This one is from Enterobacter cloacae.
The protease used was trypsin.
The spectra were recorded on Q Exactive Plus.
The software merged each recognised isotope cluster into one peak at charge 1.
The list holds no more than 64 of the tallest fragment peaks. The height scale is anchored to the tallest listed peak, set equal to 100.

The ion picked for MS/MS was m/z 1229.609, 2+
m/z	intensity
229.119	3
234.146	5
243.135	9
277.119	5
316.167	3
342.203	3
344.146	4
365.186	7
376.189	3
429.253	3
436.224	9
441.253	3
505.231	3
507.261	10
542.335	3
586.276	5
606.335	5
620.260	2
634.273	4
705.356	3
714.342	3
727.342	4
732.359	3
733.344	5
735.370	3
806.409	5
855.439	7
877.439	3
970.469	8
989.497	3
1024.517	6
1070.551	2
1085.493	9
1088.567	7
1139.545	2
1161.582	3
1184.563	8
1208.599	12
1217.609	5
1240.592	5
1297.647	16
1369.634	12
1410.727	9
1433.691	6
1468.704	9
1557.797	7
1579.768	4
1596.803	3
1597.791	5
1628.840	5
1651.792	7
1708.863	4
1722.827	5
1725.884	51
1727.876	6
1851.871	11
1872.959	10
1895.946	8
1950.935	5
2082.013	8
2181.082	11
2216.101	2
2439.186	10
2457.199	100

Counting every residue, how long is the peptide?
Number of residues: 21.

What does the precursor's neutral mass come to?
In daltons, 2457.203, from (m/z − 1.00728) × 2.

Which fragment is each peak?
243.135: b2, 316.167: int. FPA, 342.203: b3, 344.146: int. VED, 429.253: int. PAFI, 441.253: y3, 542.335: int. PAFIL, 586.276: b5, 727.342: y6, 733.344: b6, 806.409: y14-NH3^2, 855.439: y7, 970.469: y8, 1085.493: y9, 1161.582: b10, 1184.563: y10, 1297.647: y11, 1410.727: y12, 1557.797: y13, 1628.840: y14, 1708.863: y15-NH3, 1725.884: y15, 1872.959: y16, 2216.101: y19

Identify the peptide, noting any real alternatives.
IEVEDFPAFILVDDKGNDFFK
Match confidence: 99%
Further peaks fit a co-eluting peptide: FEVGEGIEKVETDFAAEVAAMSK (2+), giving 234.146: y2, 277.119: b2, 365.186: y3, 376.189: b3, 436.224: y4, 507.261: y5, 732.359: b7, 735.370: y7, 989.497: b9, 1024.517: y10, 1088.567: b10, 1139.545: y11, 1217.609: b11, 1240.592: y12, 1369.634: y13, 1433.691: b13, 1468.704: y14, 1596.803: y15, 1651.792: b15, 1722.827: b16, 1851.871: b17, 1895.946: y18, 1950.935: b18, 2082.013: y20, 2181.082: y21